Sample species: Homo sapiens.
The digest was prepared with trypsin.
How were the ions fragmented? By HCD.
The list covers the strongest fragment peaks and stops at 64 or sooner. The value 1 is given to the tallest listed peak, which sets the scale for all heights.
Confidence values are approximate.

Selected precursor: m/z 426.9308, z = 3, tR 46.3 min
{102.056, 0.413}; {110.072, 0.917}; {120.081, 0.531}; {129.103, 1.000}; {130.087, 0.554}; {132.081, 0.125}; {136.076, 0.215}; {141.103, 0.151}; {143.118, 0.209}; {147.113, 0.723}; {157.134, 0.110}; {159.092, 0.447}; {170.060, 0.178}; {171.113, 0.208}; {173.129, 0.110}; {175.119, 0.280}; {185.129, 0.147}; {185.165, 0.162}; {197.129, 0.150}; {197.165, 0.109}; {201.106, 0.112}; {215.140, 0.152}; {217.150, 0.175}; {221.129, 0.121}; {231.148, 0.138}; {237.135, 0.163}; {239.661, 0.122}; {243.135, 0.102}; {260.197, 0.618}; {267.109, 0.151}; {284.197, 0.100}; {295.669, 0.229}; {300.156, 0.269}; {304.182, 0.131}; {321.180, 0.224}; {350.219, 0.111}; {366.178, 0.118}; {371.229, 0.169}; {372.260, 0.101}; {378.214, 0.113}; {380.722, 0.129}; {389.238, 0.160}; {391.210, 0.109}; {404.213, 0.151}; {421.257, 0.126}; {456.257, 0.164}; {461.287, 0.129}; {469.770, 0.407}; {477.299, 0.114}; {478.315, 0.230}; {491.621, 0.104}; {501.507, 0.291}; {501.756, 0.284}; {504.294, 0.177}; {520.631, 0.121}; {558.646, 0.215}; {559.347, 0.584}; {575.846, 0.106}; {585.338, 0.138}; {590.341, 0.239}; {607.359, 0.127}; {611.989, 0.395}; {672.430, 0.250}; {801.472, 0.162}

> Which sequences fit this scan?
1. KLVHEIGLELK [firm, 99%]

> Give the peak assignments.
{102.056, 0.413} [Imm-E]; {110.072, 0.917} [Imm-H]; {120.081, 0.531} [?]; {129.103, 1.000} [y1-H2O]; {130.087, 0.554} [y1-NH3]; {132.081, 0.125} [?]; {136.076, 0.215} [?]; {141.103, 0.151} [?]; {143.118, 0.209} [?]; {147.113, 0.723} [y1]; {157.134, 0.110} [?]; {159.092, 0.447} [?]; {170.060, 0.178} [?]; {171.113, 0.208} [?]; {173.129, 0.110} [?]; {175.119, 0.280} [?]; {185.129, 0.147} [?]; {185.165, 0.162} [?]; {197.129, 0.150} [?]; {197.165, 0.109} [?]; {201.106, 0.112} [?]; {215.140, 0.152} [?]; {217.150, 0.175} [?]; {221.129, 0.121} [?]; {231.148, 0.138} [b4-NH3^2+]; {237.135, 0.163} [?]; {239.661, 0.122} [b4^2+]; {243.135, 0.102} [?]; {260.197, 0.618} [y2]; {267.109, 0.151} [?]; {284.197, 0.100} [int. IGL]; {295.669, 0.229} [b5-NH3^2+]; {300.156, 0.269} [int. EIG]; {304.182, 0.131} [b5^2+]; {321.180, 0.224} [?]; {350.219, 0.111} [int. LVH]; {366.178, 0.118} [int. VHE]; {371.229, 0.169} [y3-H2O]; {372.260, 0.101} [?]; {378.214, 0.113} [?]; {380.722, 0.129} [b7-NH3^2+]; {389.238, 0.160} [y3]; {391.210, 0.109} [?]; {404.213, 0.151} [?]; {421.257, 0.126} [precursor-NH3^3+]; {456.257, 0.164} [?]; {461.287, 0.129} [b4-NH3]; {469.770, 0.407} [y8^2+]; {477.299, 0.114} [?]; {478.315, 0.230} [b4]; {491.621, 0.104} [?]; {501.507, 0.291} [?]; {501.756, 0.284} [?]; {504.294, 0.177} [?]; {520.631, 0.121} [?]; {558.646, 0.215} [?]; {559.347, 0.584} [y5]; {575.846, 0.106} [y10^2+]; {585.338, 0.138} [?]; {590.341, 0.239} [?]; {607.359, 0.127} [b5]; {611.989, 0.395} [?]; {672.430, 0.250} [y6]; {801.472, 0.162} [y7]

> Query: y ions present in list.
y1, y2, y3, y5, y6, y7, y8 and y10.

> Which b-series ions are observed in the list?
b4 and b5.

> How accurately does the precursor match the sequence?
Error -0.1 ppm vs. calculated m/z 426.9309.

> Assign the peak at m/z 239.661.
You are looking at b4^2+ at m/z 239.661, which corresponds to the first 4 residues (KLVH), charge 2+.